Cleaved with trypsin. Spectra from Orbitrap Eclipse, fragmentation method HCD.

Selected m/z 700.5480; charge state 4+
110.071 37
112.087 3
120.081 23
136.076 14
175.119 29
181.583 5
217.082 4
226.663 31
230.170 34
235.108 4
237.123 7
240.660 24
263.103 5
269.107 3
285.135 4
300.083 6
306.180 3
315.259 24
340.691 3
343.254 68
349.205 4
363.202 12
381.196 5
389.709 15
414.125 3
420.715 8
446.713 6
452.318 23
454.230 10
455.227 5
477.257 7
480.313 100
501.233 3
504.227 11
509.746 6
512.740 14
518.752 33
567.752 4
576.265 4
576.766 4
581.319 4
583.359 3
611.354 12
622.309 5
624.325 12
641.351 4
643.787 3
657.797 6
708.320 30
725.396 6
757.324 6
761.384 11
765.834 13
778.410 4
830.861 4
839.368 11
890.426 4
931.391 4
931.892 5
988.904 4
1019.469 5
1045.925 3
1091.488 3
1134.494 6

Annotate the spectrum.
* 175.119 = y1 +R
* 641.351 = y4 +FYR
* 778.410 = y5 +H
* 389.709 = y5++
* 454.230 = y6++ +E
* 518.752 = y7++ +E
* 576.265 = y8++ +D
* 657.797 = y9++ +Y
* 708.320 = y10++ +T
* 765.834 = y11++ +D
* 839.368 = y12++ +F
* 343.254 = b1 +(tmt)-L
* 480.313 = b2 +H
* 240.660 = b2++
* 611.354 = b3 +M
* 306.180 = b3++
* 725.396 = b4 +N
* 363.202 = b4++
* 420.715 = b5++ +D
* 477.257 = y3-NH3
* 624.325 = y4-NH3
* 761.384 = y5-NH3
* 381.196 = y5-NH3++
* 890.426 = y6-NH3
* 1019.469 = y7-NH3
* 509.746 = y7-H2O++
* 1134.494 = y8-NH3
* 567.752 = y8-NH3++
* 757.324 = y11-NH3++
* 830.861 = y12-NH3++
* 931.391 = y14-H3PO4++
* 988.904 = y15-H3PO4++
* 1045.925 = y16-H3PO4++
* 455.227 = b6-H3PO4++
* 512.740 = b7-H3PO4++
* 643.787 = b9-H3PO4++
* 315.259 = a1
* 452.318 = a2
* 583.359 = a3
* 217.082 = internal DT
* 235.108 = internal DF-CO
* 263.103 = internal DF
* 269.107 = internal HM
* 285.135 = internal HF
* 110.071 = immonium H
* 112.087 = immonium R-NH3
* 120.081 = immonium F
* 136.076 = immonium Y
* 230.170 = intact tag
* 576.766 = y8++ M+1
* 931.892 = y14-H3PO4++ M+1

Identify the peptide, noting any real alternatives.
(tmt)-LHMNDS(ph)DFDTYDEEHFYRR (0.99)

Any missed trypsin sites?
Yes, 1; the enzyme did not cut after R18.

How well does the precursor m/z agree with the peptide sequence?
Calculation gives m/z 700.5482, hence an error of -0.2 ppm.